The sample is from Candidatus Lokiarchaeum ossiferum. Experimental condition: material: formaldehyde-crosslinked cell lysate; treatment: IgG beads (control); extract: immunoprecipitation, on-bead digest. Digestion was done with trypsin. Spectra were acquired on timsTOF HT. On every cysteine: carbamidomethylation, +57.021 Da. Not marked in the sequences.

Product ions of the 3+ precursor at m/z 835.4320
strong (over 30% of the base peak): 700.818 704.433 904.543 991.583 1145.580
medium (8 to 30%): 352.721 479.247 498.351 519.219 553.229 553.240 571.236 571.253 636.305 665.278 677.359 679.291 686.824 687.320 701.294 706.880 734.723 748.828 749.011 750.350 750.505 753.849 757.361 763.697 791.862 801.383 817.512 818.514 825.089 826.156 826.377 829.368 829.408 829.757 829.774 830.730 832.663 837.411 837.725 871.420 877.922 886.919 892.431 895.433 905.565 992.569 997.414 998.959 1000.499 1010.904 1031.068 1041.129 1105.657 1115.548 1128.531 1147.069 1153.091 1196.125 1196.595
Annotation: 704.433 y6 | 352.721 y6 2+ | 817.512 y7 | 904.543 y8 | 991.583 y9 | 1145.580 y20 2+ | 1196.125 y21 2+ | 479.247 b8 2+ | 636.305 b11 2+ | 700.818 b12 2+ | 757.361 b13 2+ | 791.862 b14-H2O 2+ | 892.431 b16-NH3 2+ | 829.757 p-NH3 3+
Rank 1: LTDDYLVHENAELSSLPLIFSK
Match probability: 90%
Other possibilities: none
PTMs: none; Theoretical neutral mass: 2503.2846 Da; Error: -4.2 ppm; Cleavages seen: 9 of 21; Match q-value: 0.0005; Protein's organism: Candidatus Lokiarchaeum; Order taken from the database: D3-H8, E9-A11, P17-K22